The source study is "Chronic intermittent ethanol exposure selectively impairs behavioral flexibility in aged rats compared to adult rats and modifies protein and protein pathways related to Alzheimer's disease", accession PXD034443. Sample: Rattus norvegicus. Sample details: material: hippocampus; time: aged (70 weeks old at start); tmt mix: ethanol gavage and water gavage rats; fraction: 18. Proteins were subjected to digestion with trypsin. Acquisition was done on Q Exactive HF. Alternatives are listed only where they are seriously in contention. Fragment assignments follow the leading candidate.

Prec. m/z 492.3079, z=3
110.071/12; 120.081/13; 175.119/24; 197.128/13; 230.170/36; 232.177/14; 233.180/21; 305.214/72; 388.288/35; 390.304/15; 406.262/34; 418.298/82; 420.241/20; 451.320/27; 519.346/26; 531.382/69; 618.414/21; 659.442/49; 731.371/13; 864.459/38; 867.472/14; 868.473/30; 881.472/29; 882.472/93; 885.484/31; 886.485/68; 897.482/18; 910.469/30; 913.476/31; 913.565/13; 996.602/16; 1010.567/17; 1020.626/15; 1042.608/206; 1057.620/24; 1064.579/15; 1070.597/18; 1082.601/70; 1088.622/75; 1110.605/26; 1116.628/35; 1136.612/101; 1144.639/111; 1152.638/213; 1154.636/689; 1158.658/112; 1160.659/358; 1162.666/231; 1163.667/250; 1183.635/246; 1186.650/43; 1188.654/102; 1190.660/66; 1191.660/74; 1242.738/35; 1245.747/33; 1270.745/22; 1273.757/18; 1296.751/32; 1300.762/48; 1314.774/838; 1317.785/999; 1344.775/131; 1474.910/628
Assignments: none made
Ranking: unknown